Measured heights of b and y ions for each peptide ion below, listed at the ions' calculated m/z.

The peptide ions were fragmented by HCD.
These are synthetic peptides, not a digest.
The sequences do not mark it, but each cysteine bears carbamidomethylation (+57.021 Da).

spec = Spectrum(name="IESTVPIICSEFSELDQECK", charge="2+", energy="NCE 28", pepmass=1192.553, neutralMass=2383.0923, MZ=np.array([243.134,307.143,330.166,431.214,436.186,530.282,564.245,679.272,792.356,921.398,927.916,977.450,1008.430,1155.499,1284.541,1371.573,1531.604,1644.688,1854.825]), rel=np.array([12,4,7,10,3,25,7,9,7,3,100,12,11,9,4,13,23,11,33]), ion=["b2","y2","b3","b4","y3","b5","y4","y5","y6","y7","y15^2","y16^2","y8","y9","y10","y11","y12","y13","y15"])

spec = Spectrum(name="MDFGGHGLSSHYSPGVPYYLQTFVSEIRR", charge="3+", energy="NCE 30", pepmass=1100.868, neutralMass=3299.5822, MZ=np.array([175.119,247.075,504.285,568.315,624.857,645.245,688.788,702.266,706.388,765.825,787.920,815.350,815.359,836.446,902.383,914.491,963.018,1006.534,1088.065,1126.474,1135.622,1156.595,1200.111,1243.627,1289.537,1300.169,1328.680,1376.569,1454.230,1629.711]), rel=np.array([16,5,7,10,11,19,5,11,8,8,6,21,21,100,9,6,49,33,31,12,7,18,16,29,12,12,46,13,6,17]), ion=["y1","b2","y8^2","y9^2","y10^2","b6","b13^2","b7","y11^2","b15^2","y12^2","b8","b16^2","y13^2","b9","y15^2","y16^2","y17^2","y18^2","b11","y9","y19^2","y20^2","y21^2","b12","y22^2","y23^2","b13","y26^2","b16"])

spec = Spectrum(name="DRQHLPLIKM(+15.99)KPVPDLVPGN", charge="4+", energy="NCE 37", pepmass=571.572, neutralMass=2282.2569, MZ=np.array([133.061,190.082,269.130,272.135,287.135,325.672,374.198,400.194,430.741,487.283,537.253,551.330,595.666,624.848,633.361,650.337,666.384,688.895,711.367,712.403,747.390,786.956,810.436,860.474,892.996,949.538,973.558,1101.653]), rel=np.array([32,2,21,3,100,23,16,3,23,6,55,4,7,7,9,66,3,5,3,2,6,12,3,10,3,9,14,5]), ion=["y1","y2","b4^2","b2","y3","b5^2","b6^2","b3","b7^2","b8^2","b4","b9^2","b15^3","b10^2","b16^3","b5","b17^3","b11^2","y7","y13^2","b6","b13^2","y8","b7","b15^2","b16^2","b8","b9"])